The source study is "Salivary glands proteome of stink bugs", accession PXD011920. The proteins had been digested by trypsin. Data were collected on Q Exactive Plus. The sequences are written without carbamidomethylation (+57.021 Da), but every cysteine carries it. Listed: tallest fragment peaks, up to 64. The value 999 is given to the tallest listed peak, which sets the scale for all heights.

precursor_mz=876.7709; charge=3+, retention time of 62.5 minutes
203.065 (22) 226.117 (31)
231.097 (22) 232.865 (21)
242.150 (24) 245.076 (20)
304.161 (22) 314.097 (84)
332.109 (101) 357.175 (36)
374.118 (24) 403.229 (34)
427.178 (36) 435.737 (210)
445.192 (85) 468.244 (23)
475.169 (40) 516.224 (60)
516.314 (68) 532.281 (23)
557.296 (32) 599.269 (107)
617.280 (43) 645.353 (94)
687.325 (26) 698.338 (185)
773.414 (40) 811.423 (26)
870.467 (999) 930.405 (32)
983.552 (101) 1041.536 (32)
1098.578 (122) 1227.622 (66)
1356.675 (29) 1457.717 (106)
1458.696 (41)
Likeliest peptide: DSELATVLQDVTEEDIPQELVER 0.99
Elemental formula: C111H182N28O45
Precursor error: +3.6 ppm
Bond coverage: 16 of 22
Precursor neutral mass: 2627.291 Da
Ion assignments:
b2	203.065
internal PQ	226.117
internal TE	231.097
internal LQ	242.150
internal ED	245.076
y2	304.161
b3-H2O	314.097
b3	332.109
internal LQD	357.175
internal EED	374.118
y3	403.229
b4-H2O	427.178
y7++	435.737
b4	445.192
internal IPQE	468.244
internal TEED	475.169
b5	516.224
y4	516.314
b6-H2O	599.269
b6	617.280
y5	645.353
b7-H2O	698.338
y6	773.414
b8-H2O	811.423
y7	870.467
y8	983.552
y9	1098.578
y10	1227.622
y11	1356.675
y12	1457.717